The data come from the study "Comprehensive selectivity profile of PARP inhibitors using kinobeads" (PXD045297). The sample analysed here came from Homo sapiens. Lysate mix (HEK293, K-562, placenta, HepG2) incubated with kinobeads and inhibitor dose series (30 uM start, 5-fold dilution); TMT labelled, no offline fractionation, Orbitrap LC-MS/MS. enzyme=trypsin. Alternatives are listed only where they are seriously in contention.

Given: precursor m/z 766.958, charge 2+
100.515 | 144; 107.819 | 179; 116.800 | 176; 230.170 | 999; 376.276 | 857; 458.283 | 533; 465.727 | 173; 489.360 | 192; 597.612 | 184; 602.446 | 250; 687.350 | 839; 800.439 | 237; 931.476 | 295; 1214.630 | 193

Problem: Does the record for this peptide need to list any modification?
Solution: Yes, it has a TMT 6/10/11-plex tag on the N-terminus and a TMT 6/10/11-plex tag on K9.

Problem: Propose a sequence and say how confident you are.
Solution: (tmt)-LDNDIMLIK(tmt), very high

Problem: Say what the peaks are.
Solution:
230.170  intact tag
376.276  y1
687.350  b4
458.283  b2
931.476  b6
602.446  y3
800.439  b5
489.360  y2

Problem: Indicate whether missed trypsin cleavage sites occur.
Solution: None.